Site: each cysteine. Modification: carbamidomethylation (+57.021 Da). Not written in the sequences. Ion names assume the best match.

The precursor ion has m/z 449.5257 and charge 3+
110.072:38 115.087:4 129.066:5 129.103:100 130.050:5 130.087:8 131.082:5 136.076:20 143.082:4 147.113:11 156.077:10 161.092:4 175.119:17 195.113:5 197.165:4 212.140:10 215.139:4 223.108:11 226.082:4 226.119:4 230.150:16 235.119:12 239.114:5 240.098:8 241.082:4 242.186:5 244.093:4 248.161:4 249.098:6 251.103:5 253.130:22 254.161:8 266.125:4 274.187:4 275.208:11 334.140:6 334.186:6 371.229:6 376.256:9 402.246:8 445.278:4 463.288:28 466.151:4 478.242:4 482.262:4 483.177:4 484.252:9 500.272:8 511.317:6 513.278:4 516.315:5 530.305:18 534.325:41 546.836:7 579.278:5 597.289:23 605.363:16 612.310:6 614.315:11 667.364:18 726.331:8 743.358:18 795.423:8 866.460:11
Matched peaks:
- immonium H, 110.072
- y1-H2O, 129.103
- y1-NH3, 130.087
- y1, 147.113
- y2-H2O, 230.150
- y2, 248.161
- b2-NH3, 249.098
- b2, 266.125
- b4-NH3, 466.151
- b4, 483.177
ID: QHGCMANDANTK
Reliability: fairly high, 90%
PTMs: only the fixed ones
Formula: C51H83N19O20S2
Share of listed intensity explained: 28%
Bonds covered: 4 of 11
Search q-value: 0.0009
Species: Mus musculus
Measured neutral mass: 1345.555 Da
Order not fixed by the main ion series: Q1-H2, G3-C4, M5-N10
Probable second peptide in the scan: KLEENEAASTKK, 3+, precursor 449.91. Ions: b2 242.186, y2 275.208, b3 371.229, y3 376.256, y4 463.288, b4 500.272, y5 534.325, y6 605.363, b5 614.315, b6 743.358

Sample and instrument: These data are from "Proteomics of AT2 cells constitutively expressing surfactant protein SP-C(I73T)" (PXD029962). Organism: Mus musculus. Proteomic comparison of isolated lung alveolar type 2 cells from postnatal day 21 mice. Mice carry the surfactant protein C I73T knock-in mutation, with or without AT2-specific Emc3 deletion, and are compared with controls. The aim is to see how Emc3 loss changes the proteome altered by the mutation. Sample conditions: strain: C57BL/6J; material: isolated lung alveolar type 2 cells; genotype: Sftpc I73T knock-in with Emc3 deletion in AT2 cells (I73T/CreERT;Emc3 flox/flox). Protease used: trypsin. The fragmentation method was HCD, and the measurements were made on Q Exactive HF.